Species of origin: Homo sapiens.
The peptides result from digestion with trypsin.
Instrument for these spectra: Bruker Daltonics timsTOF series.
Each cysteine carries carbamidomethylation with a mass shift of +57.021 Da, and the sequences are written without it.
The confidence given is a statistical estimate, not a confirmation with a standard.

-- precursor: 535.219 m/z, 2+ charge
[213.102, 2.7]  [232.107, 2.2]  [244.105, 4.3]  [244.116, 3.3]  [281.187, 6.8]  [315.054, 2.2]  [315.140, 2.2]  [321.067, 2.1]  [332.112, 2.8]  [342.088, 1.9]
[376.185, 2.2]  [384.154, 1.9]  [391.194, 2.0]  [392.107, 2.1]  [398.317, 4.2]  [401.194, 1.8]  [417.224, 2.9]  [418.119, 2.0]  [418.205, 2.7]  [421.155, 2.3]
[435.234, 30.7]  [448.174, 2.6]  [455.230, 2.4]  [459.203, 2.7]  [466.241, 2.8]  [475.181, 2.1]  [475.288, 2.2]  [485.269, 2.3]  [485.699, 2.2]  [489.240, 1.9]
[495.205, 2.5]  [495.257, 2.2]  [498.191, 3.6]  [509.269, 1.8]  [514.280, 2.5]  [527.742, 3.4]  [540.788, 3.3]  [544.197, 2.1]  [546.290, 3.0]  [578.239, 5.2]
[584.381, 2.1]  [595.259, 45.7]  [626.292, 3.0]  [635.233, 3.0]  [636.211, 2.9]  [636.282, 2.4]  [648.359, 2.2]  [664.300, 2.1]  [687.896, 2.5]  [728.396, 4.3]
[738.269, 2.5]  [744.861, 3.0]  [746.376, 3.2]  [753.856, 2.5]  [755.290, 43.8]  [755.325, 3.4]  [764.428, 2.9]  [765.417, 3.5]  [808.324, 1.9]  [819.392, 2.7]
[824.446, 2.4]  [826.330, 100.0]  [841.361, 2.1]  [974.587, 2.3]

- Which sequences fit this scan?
  1. GWACCPYR (confident, 98%)

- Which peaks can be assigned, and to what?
  - 435.234: y3
- 595.259: y4
- 755.290: y5
- 826.330: y6
- 244.105: b2
- 315.140: b3
- 475.181: b4
- 417.224: y3-H2O
- 418.205: y3-NH3
- 578.239: y4-NH3
- 738.269: y5-NH3
- 498.191: y7-NH3²⁺
- 321.067: internal-CC
- 418.119: internal-CCP